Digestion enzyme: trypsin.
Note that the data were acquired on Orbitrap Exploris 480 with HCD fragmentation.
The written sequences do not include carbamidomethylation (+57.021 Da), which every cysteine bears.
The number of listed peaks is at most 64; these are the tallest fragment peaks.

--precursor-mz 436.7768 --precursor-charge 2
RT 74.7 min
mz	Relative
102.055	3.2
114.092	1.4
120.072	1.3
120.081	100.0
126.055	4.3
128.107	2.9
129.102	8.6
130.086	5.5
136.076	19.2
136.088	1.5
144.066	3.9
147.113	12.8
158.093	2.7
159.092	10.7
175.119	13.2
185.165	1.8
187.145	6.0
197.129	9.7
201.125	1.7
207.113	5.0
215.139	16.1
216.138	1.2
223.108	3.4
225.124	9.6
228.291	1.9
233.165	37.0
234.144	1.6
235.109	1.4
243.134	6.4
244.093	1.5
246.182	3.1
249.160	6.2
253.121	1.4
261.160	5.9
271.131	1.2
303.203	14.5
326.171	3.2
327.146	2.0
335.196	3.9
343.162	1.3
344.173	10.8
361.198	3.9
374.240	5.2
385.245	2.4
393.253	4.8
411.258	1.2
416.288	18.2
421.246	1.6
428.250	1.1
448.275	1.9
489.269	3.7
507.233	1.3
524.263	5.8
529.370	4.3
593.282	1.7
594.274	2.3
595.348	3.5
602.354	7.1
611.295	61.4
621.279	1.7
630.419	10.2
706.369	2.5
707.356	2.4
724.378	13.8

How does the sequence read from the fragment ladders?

Precursor neutral mass is 871.539 Da (m/z 436.7768, charge state 2+).

y series from the C-terminal end, starting value H2O + H+ (19.018):
y1 147.113: +128.095 = K
y2 246.182: +99.069 = V
y3 303.203: +57.021 = G
y4 416.288: +113.085 = L/I
y5 529.370: +113.082 = L/I
y6 630.419: +101.049 = T
Last y ion to whole peptide (MH+): 242.13 = a gap, perhaps E + L/I, or K + N

That gives [242.13]TLLGVK; these steps do not settle the rest. Mass does not tell L from I, so L stands for either.

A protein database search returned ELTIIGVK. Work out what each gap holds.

The gap of 242.13 is EL, calculated 242.127.
Peptide mass: 871.538 Da (calculated).

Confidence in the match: high, 99%
Interpreted peaks:
102.055,a(1)
129.102,y(1)-H2O
130.086,y(1)-NH3
147.113,y(1)
215.139,a(2)
225.124,b(2)-H2O
243.134,b(2)
246.182,y(2)
303.203,y(3)
326.171,b(3)-H2O
385.245,int. TIIG
416.288,y(4)
529.370,y(5)
630.419,y(6)